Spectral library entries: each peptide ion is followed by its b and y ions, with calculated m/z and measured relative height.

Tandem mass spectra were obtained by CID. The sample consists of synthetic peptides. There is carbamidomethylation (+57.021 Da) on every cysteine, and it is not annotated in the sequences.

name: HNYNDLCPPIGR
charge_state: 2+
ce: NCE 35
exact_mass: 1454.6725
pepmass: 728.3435
productMz: [232.140, 252.109, 415.172, 442.277, 507.709, 521.261, 529.215, 539.330, 602.793, 641.288, 644.242, 659.814, 699.361, 757.326, 812.445, 917.357, 927.472, 1014.410, 1041.515, 1204.578, 1224.547, 1281.568, 1318.621]
y: [4, 15, 5, 6, 2, 2, 4, 100, 2, 2, 29, 5, 29, 11, 43, 55, 14, 3, 30, 63, 10, 2, 30]
annotation: ["y2", "b2", "b3", "y4", "b8(2+)", "y9(2+)", "b4", "y5", "y10(2+)", "b11(2+)", "b5", "y11(2+)", "y6", "b6", "y7", "b7", "y8", "b8", "y9", "y10", "b10", "b11", "y11"]

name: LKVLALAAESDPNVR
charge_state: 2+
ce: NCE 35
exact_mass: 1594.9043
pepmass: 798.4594
productMz: [242.186, 274.187, 341.255, 355.252, 388.230, 454.339, 455.292, 485.283, 498.808, 525.376, 536.275, 571.794, 600.310, 604.848, 628.336, 638.460, 661.869, 677.870, 687.342, 709.497, 711.404, 741.917, 780.534, 816.385, 887.422, 909.577, 958.459, 996.609, 1071.543, 1111.636, 1142.580, 1255.664, 1322.731, 1354.733, 1421.800]
y: [2, 4, 5, 2, 1, 5, 2, 100, 4, 15, 1, 31, 17, 1, 5, 28, 3, 3, 29, 38, 4, 9, 46, 34, 61, 26, 60, 20, 29, 61, 19, 12, 1, 10, 10]
annotation: ["b2", "y2", "b3", "b7(2+)", "y3", "b4", "b9(2+)", "y4", "b10(2+)", "b5", "y10(2+)", "y11(2+)", "y5", "b12(2+)", "y12(2+)", "b6", "b13(2+)", "y13(2+)", "y6", "b7", "b14(2+)", "y14(2+)", "b8", "y7", "y8", "b9", "y9", "b10", "y10", "b11", "y11", "y12", "b13", "y13", "b14"]

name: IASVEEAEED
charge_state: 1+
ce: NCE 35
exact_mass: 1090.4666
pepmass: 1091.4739
productMz: [500.271, 592.210, 629.314, 700.351, 721.252, 820.321, 829.394, 907.353, 958.436, 978.390]
y: [4, 9, 18, 27, 11, 4, 47, 11, 100, 2]
annotation: ["b5", "y5", "b6", "b7", "y6", "y7", "b8", "y8", "b9", "y9"]

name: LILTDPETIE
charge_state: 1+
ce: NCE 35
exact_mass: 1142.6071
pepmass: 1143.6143
productMz: [441.307, 556.334, 588.288, 703.314, 782.429, 804.362, 883.477, 917.446, 996.561]
y: [3, 6, 26, 5, 12, 3, 34, 11, 100]
annotation: ["b4", "b5", "y5", "y6", "b7", "y7", "b8", "y8", "b9"]

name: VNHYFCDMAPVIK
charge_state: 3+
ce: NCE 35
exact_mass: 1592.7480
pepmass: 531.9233
productMz: [228.663, 260.197, 264.181, 329.701, 331.158, 351.178, 359.265, 387.215, 411.174, 456.318, 467.230, 468.687, 514.241, 527.355, 569.726, 618.252, 622.296, 658.396, 661.309, 667.786, 690.826, 724.328, 747.847, 773.423, 821.340, 933.453, 936.367, 1067.407, 1138.444, 1235.497]
y: [4, 23, 2, 10, 17, 7, 4, 7, 56, 79, 43, 87, 56, 40, 27, 7, 3, 64, 27, 15, 8, 13, 8, 100, 15, 11, 20, 2, 4, 1]
annotation: ["y4(2+)", "y2", "y5(2+)", "y6(2+)", "b5(2+)", "b3", "y3", "y7(2+)", "b6(2+)", "y4", "y8(2+)", "b7(2+)", "b4", "y5", "b9(2+)", "b10(2+)", "y10(2+)", "y6", "b5", "b11(2+)", "y11(2+)", "b12(2+)", "y12(2+)", "y7", "b6", "y8", "b7", "b8", "b9", "b10"]

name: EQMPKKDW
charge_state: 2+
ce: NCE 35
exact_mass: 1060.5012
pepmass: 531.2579
productMz: [205.097, 258.108, 320.124, 337.187, 371.699, 389.149, 402.707, 429.213, 448.219, 466.737, 486.202, 614.297, 673.367, 804.407, 857.419]
y: [62, 25, 12, 12, 25, 38, 38, 50, 25, 38, 25, 12, 100, 50, 50]
annotation: ["y1", "b2", "y2", "y5(2+)", "b6(2+)", "b3", "y6(2+)", "b7(2+)", "y3", "y7(2+)", "b4", "b5", "y5", "y6", "b7"]

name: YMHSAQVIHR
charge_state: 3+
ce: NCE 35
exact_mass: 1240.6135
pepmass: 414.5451
productMz: [156.593, 175.119, 213.135, 216.589, 262.669, 295.111, 295.623, 312.178, 326.698, 359.652, 362.217, 405.733, 409.187, 425.262, 432.170, 465.729, 474.262, 519.202, 524.330, 534.258, 539.782, 590.239, 652.389, 718.298, 723.426, 810.458, 817.366, 930.450]
y: [7, 15, 15, 2, 8, 15, 4, 43, 5, 17, 5, 84, 58, 57, 15, 39, 100, 6, 35, 8, 31, 3, 3, 16, 2, 1, 12, 1]
annotation: ["y2(2+)", "y1", "y3(2+)", "b3(2+)", "y4(2+)", "b2", "b5(2+)", "y2", "y5(2+)", "b6(2+)", "y6(2+)", "y7(2+)", "b7(2+)", "y3", "b3", "b8(2+)", "y8(2+)", "b4", "y4", "b9(2+)", "y9(2+)", "b5", "y5", "b6", "y6", "y7", "b7", "b8"]

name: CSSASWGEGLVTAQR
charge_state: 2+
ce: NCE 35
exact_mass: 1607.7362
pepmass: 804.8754
productMz: [248.070, 303.178, 335.102, 372.722, 374.215, 406.139, 475.262, 493.171, 558.793, 574.331, 602.309, 637.828, 679.250, 681.344, 687.415, 724.860, 736.272, 744.436, 865.315, 873.479, 922.336, 930.500, 1035.420, 1116.580, 1134.488, 1203.612, 1235.536, 1274.649, 1306.573, 1361.681, 1434.632]
y: [3, 8, 3, 1, 20, 7, 100, 8, 2, 41, 1, 2, 12, 8, 9, 5, 5, 56, 13, 16, 2, 90, 12, 52, 34, 35, 12, 6, 6, 7, 7]
annotation: ["b2", "y2", "b3", "y7(2+)", "y3", "b4", "y4", "b5", "y10(2+)", "y5", "y11(2+)", "y12(2+)", "b6", "y13(2+)", "y6", "y14(2+)", "b7", "y7", "b8", "y8", "b9", "y9", "b10", "y10", "b11", "y11", "b12", "y12", "b13", "y13", "b14"]

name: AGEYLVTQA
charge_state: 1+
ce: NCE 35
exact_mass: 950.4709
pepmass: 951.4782
productMz: [319.161, 418.230, 421.172, 531.314, 534.256, 633.324, 694.377, 734.372, 862.430, 880.441]
y: [2, 4, 2, 4, 20, 80, 4, 40, 100, 3]
annotation: ["y3", "y4", "b4", "y5", "b5", "b6", "y6", "b7", "b8", "y8"]

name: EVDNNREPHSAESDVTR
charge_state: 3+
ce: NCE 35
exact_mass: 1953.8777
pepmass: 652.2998
productMz: [375.235, 490.262, 501.236, 546.247, 549.762, 572.231, 577.294, 589.763, 614.284, 625.281, 689.803, 692.334, 706.337, 728.332, 733.319, 749.356, 777.374, 790.832, 806.377, 840.366, 857.375, 864.406, 890.890, 913.425, 954.428, 1001.465, 1091.486, 1098.517]
y: [23, 2, 10, 24, 93, 2, 15, 15, 4, 13, 9, 4, 16, 5, 2, 3, 26, 25, 10, 16, 74, 100, 4, 3, 2, 2, 1, 1]
annotation: ["y3", "y4", "y9(2+)", "b9(2+)", "y10(2+)", "b5", "y5", "b10(2+)", "y11(2+)", "b11(2+)", "b12(2+)", "y12(2+)", "y6", "b6", "b13(2+)", "y13(2+)", "y7", "b14(2+)", "y14(2+)", "b15(2+)", "b7", "y8", "b16(2+)", "y16(2+)", "b8", "y9", "b9", "y10"]

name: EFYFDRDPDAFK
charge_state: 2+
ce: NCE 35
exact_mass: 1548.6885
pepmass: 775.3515
productMz: [294.181, 365.218, 424.717, 555.764, 577.298, 628.765, 637.296, 702.277, 710.830, 848.426, 858.378, 963.453, 973.405, 1110.521, 1185.485, 1256.522, 1273.585, 1403.590]
y: [4, 16, 1, 1, 89, 3, 5, 3, 11, 11, 2, 2, 100, 3, 21, 9, 2, 9]
annotation: ["y2", "y3", "y7(2+)", "y9(2+)", "y5", "b10(2+)", "y10(2+)", "b5", "y11(2+)", "y7", "b6", "y8", "b7", "y9", "b9", "b10", "y10", "b11"]

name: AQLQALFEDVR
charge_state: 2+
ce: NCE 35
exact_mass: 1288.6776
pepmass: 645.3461
productMz: [200.103, 274.187, 313.187, 389.214, 441.246, 489.256, 512.283, 518.257, 545.798, 609.828, 625.367, 665.325, 772.435, 778.409, 849.446, 901.478, 977.505, 1016.505, 1090.589, 1115.573]
y: [19, 27, 23, 18, 14, 2, 26, 42, 40, 5, 48, 100, 26, 72, 91, 14, 70, 24, 86, 13]
annotation: ["b2", "y2", "b3", "y3", "b4", "y8(2+)", "b5", "y4", "y9(2+)", "y10(2+)", "b6", "y5", "b7", "y6", "y7", "b8", "y8", "b9", "y9", "b10"]

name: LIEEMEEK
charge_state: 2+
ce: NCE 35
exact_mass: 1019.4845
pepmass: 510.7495
productMz: [227.175, 276.155, 356.218, 397.665, 405.198, 454.207, 485.261, 536.238, 616.301, 665.281, 745.344, 794.324, 874.386, 907.408]
y: [20, 3, 3, 1, 2, 2, 2, 3, 1, 11, 3, 100, 2, 4]
annotation: ["b2", "y2", "b3", "y6(2+)", "y3", "y7(2+)", "b4", "y4", "b5", "y5", "b6", "y6", "b7", "y7"]